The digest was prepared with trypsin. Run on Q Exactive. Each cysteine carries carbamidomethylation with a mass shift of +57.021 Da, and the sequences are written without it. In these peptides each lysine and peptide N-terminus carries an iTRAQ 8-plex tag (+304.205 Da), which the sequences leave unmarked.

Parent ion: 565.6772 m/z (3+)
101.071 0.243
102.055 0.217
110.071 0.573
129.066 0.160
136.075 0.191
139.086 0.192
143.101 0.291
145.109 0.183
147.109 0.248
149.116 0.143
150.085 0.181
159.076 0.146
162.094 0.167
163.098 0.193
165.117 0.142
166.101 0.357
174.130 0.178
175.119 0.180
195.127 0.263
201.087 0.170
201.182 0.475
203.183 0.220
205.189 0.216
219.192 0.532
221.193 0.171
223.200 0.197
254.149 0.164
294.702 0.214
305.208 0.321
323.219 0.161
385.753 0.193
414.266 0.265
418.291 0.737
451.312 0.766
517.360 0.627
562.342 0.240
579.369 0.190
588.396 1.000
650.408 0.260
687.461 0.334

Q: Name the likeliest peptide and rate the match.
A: IVAVTGAEAQK (very high)

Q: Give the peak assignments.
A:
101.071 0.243 immonium Q
102.055 0.217 immonium E
110.071 0.573 ?
129.066 0.160 ?
136.075 0.191 ?
139.086 0.192 ?
143.101 0.291 ?
145.109 0.183 ?
147.109 0.248 ?
149.116 0.143 ?
150.085 0.181 ?
159.076 0.146 ?
162.094 0.167 ?
163.098 0.193 ?
165.117 0.142 ?
166.101 0.357 ?
174.130 0.178 ?
175.119 0.180 ?
195.127 0.263 ?
201.087 0.170 ?
201.182 0.475 ?
203.183 0.220 ?
205.189 0.216 ?
219.192 0.532 ?
221.193 0.171 ?
223.200 0.197 ?
254.149 0.164 ?
294.702 0.214 ?
305.208 0.321 tag ion
323.219 0.161 ?
385.753 0.193 ?
414.266 0.265 ?
418.291 0.737 b1
451.312 0.766 y1
517.360 0.627 b2
562.342 0.240 y2-17
579.369 0.190 y2
588.396 1.000 b3
650.408 0.260 y3
687.461 0.334 b4

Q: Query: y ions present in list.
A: y1, y2 and y3.